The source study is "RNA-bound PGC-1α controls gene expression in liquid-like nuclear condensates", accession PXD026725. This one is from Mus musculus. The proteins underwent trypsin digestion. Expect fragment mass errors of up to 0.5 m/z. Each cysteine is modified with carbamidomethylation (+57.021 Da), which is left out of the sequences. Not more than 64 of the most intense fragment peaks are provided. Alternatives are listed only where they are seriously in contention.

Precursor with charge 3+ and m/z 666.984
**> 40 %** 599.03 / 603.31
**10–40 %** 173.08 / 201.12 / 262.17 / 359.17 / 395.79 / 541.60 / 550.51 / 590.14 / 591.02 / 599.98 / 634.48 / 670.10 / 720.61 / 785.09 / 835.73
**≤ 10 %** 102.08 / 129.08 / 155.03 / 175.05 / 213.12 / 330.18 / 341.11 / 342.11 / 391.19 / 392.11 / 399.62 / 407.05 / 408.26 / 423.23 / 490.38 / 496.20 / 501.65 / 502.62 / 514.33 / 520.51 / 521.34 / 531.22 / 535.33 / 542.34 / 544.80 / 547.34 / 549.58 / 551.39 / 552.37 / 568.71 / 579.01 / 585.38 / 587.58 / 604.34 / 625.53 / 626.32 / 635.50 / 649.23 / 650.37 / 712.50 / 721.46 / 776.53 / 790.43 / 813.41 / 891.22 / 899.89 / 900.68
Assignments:
175.05 y1 +R
262.17 y2 +S
391.19 y3 +E
547.34 y4 +R
790.43 y6 +KD
395.79 y6^2
550.51 y9^2 +PPD
599.03 y10^2 +P
634.48 y11^2 +A
670.10 y12^2 +A
720.61 y13^2 +T
785.09 y14^2 +E
835.73 y15^2 +T
899.89 y16^2 +E
201.12 b2 +AE
330.18 b3 +E
625.53 y11-H2O^2
173.08 a2
ID: AEETETAAPPPDKDRESR
Probability correct: 0.99
Lower-ranked matches: none in contention
PTMs: none; Chemical formula: C81H131N25O34; Calculated mass: 1997.9290 Da; Source protein: Serine/threonine-protein phosphatase 4 regulatory subunit 2 (Ppp4r2, Q0VGB7); Position in protein: 273-290; Species: Mus musculus; Observed mass: 1997.930 Da; Order not shown by the fragments: A1-E2, P10-D12, K13-D14